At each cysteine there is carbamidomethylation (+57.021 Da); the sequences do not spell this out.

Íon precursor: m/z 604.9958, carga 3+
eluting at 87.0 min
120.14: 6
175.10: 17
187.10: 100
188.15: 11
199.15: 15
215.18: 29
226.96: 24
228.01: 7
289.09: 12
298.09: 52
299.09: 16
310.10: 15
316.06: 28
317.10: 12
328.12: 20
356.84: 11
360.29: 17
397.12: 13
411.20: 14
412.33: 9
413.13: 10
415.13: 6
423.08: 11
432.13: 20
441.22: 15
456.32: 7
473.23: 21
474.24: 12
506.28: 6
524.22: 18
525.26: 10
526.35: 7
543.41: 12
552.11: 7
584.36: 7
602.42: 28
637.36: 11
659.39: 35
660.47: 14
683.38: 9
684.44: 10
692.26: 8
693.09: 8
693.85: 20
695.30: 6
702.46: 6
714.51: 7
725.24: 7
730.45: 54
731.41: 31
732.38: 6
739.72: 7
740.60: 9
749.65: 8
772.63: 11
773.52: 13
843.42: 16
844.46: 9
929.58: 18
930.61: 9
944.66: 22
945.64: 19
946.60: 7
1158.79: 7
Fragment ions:
y1 175.10
y2 289.09
y3 360.29
y5 602.42
y6 730.45
y7 843.42
y8 944.66
y10 1158.79
y12++ 693.09
y13++ 749.65
b2 215.18
b3 316.06
y4-NH3 456.32
y5-H2O 584.36
y13-H2O++ 740.60
b3-H2O 298.09
b4-H2O 411.20
b6-H2O 637.36
a2 187.10
y4 or y8++ 473.23
y6 iso1 731.41
y7 iso1 844.46
Candidate peptides:
- DVTIPETITIQELANR, almost certain, 99%
PTMs: none; Chemical formula: C78H133N21O28; Calculated monoisotopic mass: 1811.9629 Da; Error: +1.5 ppm; Cleavages seen: 11 of 15; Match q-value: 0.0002; Protein's organism: Methylorubrum extorquens; Neutral mass: 1811.966 Da

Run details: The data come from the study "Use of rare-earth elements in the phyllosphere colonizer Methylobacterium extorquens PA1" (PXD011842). Sample organism: Methylorubrum extorquens PA1. The sample: strain: PA1; material: bacterial cells. For digestion, trypsin was used. These are HCD spectra acquired on Orbitrap Fusion. Fragment tolerance: 0.5 m/z.